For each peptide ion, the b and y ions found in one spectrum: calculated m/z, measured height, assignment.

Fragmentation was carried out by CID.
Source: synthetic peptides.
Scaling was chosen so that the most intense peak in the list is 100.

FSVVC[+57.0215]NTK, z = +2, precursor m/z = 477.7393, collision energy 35
mz: 147.113, int: 2.0 (y1);
mz: 235.108, int: 17.0 (b2);
mz: 248.160, int: 1.0 (y2);
mz: 261.621, int: 2.0 (y4^2);
mz: 334.176, int: 8.0 (b3);
mz: 360.689, int: 11.0 (y6^2);
mz: 362.203, int: 4.0 (y3);
mz: 433.245, int: 13.0 (b4);
mz: 522.234, int: 31.0 (y4);
mz: 593.275, int: 3.0 (b5);
mz: 621.302, int: 100.0 (y5);
mz: 720.371, int: 43.0 (y6);
mz: 807.403, int: 17.0 (y7);
mz: 808.366, int: 10.0 (b7)

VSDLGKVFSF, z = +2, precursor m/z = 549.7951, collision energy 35
mz: 166.086, int: 15.0 (y1);
mz: 187.108, int: 11.0 (b2);
mz: 253.118, int: 34.0 (y2);
mz: 302.135, int: 31.0 (b3);
mz: 400.187, int: 14.0 (y3);
mz: 415.219, int: 30.0 (b4);
mz: 423.740, int: 1.0 (b8^2);
mz: 456.745, int: 4.0 (y8^2);
mz: 467.256, int: 14.0 (b9^2);
mz: 472.240, int: 9.0 (b5);
mz: 499.255, int: 8.0 (y4);
mz: 500.261, int: 7.0 (y9^2);
mz: 600.335, int: 10.0 (b6);
mz: 627.350, int: 11.0 (y5);
mz: 684.372, int: 100.0 (y6);
mz: 699.404, int: 25.0 (b7);
mz: 797.456, int: 22.0 (y7);
mz: 846.472, int: 54.0 (b8);
mz: 912.483, int: 48.0 (y8);
mz: 933.504, int: 42.0 (b9);
mz: 999.515, int: 12.0 (y9)

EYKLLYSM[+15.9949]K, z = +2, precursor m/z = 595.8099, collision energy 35
mz: 267.650, int: 1.0 (b4^2);
mz: 272.625, int: 2.0 (y4^2);
mz: 293.113, int: 73.0 (b2);
mz: 294.148, int: 7.0 (y2);
mz: 324.192, int: 2.0 (b5^2);
mz: 329.167, int: 1.0 (y5^2);
mz: 381.180, int: 2.0 (y3);
mz: 385.709, int: 2.0 (y6^2);
mz: 405.723, int: 68.0 (b6^2);
mz: 421.208, int: 3.0 (b3);
mz: 449.239, int: 92.0 (b7^2);
mz: 449.757, int: 18.0 (y7^2);
mz: 522.757, int: 3.0 (b8^2);
mz: 531.289, int: 64.0 (y8^2);
mz: 534.292, int: 3.0 (b4);
mz: 544.244, int: 6.0 (y4);
mz: 647.376, int: 2.0 (b5);
mz: 657.328, int: 1.0 (y5);
mz: 770.412, int: 2.0 (y6);
mz: 810.440, int: 1.0 (b6);
mz: 898.507, int: 100.0 (y7);
mz: 1044.507, int: 17.0 (b8)

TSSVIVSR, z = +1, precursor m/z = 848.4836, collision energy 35
mz: 262.151, int: 19.4 (y2);
mz: 276.119, int: 9.7 (b3);
mz: 361.219, int: 19.4 (y3);
mz: 375.187, int: 58.1 (b4);
mz: 474.303, int: 61.3 (y4);
mz: 488.271, int: 100.0 (b5);
mz: 573.372, int: 48.4 (y5);
mz: 587.340, int: 40.3 (b6);
mz: 660.404, int: 62.9 (y6);
mz: 674.372, int: 9.7 (b7);
mz: 747.436, int: 43.6 (y7)

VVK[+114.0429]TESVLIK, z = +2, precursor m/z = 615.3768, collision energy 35
mz: 199.144, int: 3.0 (b2);
mz: 260.197, int: 4.0 (y2);
mz: 344.716, int: 1.0 (y6^2);
mz: 373.281, int: 7.0 (y3);
mz: 441.282, int: 24.0 (b3);
mz: 472.349, int: 17.0 (y4);
mz: 516.308, int: 100.0 (y8^2);
mz: 542.330, int: 5.0 (b4);
mz: 559.381, int: 9.0 (y5);
mz: 565.843, int: 20.0 (y9^2);
mz: 671.372, int: 3.0 (b5);
mz: 688.424, int: 9.0 (y6);
mz: 758.404, int: 1.0 (b6);
mz: 789.472, int: 48.0 (y7);
mz: 857.473, int: 4.0 (b7);
mz: 970.557, int: 4.0 (b8);
mz: 1031.609, int: 20.0 (y8);
mz: 1083.641, int: 15.0 (b9)

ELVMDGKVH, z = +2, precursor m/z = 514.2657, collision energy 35
mz: 156.077, int: 10.8 (y1);
mz: 243.134, int: 30.1 (b2);
mz: 255.145, int: 9.6 (y2);
mz: 342.202, int: 20.5 (b3);
mz: 343.668, int: 13.3 (y6^2);
mz: 383.240, int: 3.6 (y3);
mz: 387.197, int: 1.2 (b7^2);
mz: 393.202, int: 57.8 (y7^2);
mz: 436.731, int: 9.6 (b8^2);
mz: 440.262, int: 42.2 (y4);
mz: 449.744, int: 18.1 (y8^2);
mz: 473.243, int: 7.2 (b4);
mz: 555.289, int: 59.0 (y5);
mz: 588.270, int: 8.4 (b5);
mz: 645.291, int: 2.4 (b6);
mz: 686.329, int: 100.0 (y6);
mz: 773.386, int: 4.8 (b7);
mz: 785.397, int: 59.0 (y7);
mz: 872.455, int: 27.7 (b8);
mz: 898.482, int: 3.6 (y8)

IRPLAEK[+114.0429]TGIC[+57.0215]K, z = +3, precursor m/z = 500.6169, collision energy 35
mz: 147.113, int: 4.2 (y1);
mz: 270.192, int: 36.6 (b2);
mz: 276.187, int: 5.6 (b5^2);
mz: 289.652, int: 4.2 (y5^2);
mz: 307.143, int: 26.8 (y2);
mz: 340.708, int: 9.9 (b6^2);
mz: 410.721, int: 47.9 (y6^2);
mz: 420.228, int: 14.1 (y3);
mz: 461.777, int: 69.0 (b7^2);
mz: 475.242, int: 26.8 (y7^2);
mz: 477.249, int: 66.2 (y4);
mz: 480.329, int: 39.4 (b4);
mz: 510.761, int: 4.2 (y8^2);
mz: 512.301, int: 9.9 (b8^2);
mz: 540.812, int: 8.5 (b9^2);
mz: 551.366, int: 47.9 (b5);
mz: 567.303, int: 1.4 (y9^2);
mz: 578.297, int: 100.0 (y5);
mz: 597.354, int: 25.4 (b10^2);
mz: 615.829, int: 46.5 (y10^2);
mz: 677.369, int: 31.0 (b11^2);
mz: 680.409, int: 46.5 (b6);
mz: 693.880, int: 28.2 (y11^2);
mz: 820.435, int: 7.0 (y6);
mz: 949.477, int: 1.4 (y7)

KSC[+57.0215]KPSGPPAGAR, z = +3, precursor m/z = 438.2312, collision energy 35
mz: 175.119, int: 2.9 (y1);
mz: 236.137, int: 2.9 (y5^2);
mz: 284.664, int: 18.8 (y6^2);
mz: 303.178, int: 2.9 (y3);
mz: 313.174, int: 1.4 (y7^2);
mz: 373.187, int: 2.9 (b7^2);
mz: 374.215, int: 4.3 (y4);
mz: 376.165, int: 4.3 (b3);
mz: 405.217, int: 11.6 (y9^2);
mz: 421.713, int: 13.0 (b8^2);
mz: 469.264, int: 5.8 (y10^2);
mz: 470.239, int: 4.3 (b9^2);
mz: 471.267, int: 42.0 (y5);
mz: 504.260, int: 5.8 (b4);
mz: 505.758, int: 4.3 (b10^2);
mz: 534.269, int: 1.4 (b11^2);
mz: 549.280, int: 17.4 (y11^2);
mz: 568.320, int: 10.1 (y6);
mz: 569.787, int: 4.3 (b12^2);
mz: 592.796, int: 100.0 (y12^2);
mz: 625.342, int: 5.8 (y7);
mz: 712.374, int: 2.9 (y8);
mz: 745.366, int: 4.3 (b7);
mz: 809.426, int: 17.4 (y9)